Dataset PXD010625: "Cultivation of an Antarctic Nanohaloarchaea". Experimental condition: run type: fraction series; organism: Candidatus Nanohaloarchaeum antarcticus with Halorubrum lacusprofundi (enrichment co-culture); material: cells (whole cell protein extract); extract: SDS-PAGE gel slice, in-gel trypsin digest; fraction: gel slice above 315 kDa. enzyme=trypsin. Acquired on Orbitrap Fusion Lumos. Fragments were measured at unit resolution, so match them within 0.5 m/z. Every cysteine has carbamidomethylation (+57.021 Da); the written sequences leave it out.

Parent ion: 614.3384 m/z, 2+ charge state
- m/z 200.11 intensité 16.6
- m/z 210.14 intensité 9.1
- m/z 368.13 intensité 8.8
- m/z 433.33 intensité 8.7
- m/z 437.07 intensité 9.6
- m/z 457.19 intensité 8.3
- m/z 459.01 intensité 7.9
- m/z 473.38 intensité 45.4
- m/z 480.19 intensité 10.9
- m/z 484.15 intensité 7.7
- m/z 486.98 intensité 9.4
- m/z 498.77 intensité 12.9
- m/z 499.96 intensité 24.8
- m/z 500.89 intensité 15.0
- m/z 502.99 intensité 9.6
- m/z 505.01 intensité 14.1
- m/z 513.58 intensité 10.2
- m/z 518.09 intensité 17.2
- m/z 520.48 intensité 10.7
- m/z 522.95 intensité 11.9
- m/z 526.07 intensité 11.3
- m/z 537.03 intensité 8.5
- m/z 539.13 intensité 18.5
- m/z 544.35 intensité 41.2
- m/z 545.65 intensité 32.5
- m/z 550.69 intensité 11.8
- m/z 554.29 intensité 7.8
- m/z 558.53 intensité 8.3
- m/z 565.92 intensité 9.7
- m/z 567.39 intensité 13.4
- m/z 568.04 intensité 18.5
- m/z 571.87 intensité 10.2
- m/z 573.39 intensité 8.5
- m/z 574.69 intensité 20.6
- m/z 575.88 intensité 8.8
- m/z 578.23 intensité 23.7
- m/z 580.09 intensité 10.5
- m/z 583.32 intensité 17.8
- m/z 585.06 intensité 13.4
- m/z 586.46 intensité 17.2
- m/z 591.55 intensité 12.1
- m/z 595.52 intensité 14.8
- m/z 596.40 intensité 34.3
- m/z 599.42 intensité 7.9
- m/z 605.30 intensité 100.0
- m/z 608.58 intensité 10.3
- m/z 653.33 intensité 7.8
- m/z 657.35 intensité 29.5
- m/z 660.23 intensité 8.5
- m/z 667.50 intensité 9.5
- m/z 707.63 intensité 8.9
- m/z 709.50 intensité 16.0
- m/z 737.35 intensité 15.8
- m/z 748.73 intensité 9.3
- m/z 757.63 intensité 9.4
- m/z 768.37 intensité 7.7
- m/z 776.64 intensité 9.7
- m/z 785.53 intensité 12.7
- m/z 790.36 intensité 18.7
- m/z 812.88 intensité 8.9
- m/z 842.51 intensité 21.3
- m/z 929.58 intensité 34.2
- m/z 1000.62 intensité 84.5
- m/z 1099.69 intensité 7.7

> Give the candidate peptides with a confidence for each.
* QVASGQIAPSAAK 0.99

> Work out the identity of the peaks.
mz,ion
200.11,a2 or y2-H2O
210.14,b2-H2O
473.38,y5
544.35,y6
554.29,b6-NH3
605.30,prec-H2O++
657.35,y7
737.35,b8-H2O
768.37,y8-NH3
785.53,y8
842.51,y9
929.58,y10
1000.62,y11
1099.69,y12

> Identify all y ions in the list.
y5, y6, y7, y8, y9, y10, y11 and y12.

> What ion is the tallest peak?
The ion observed at m/z 605.30 is prec-H2O++. It represents the whole peptide after loss of water.

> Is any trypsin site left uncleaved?
None present.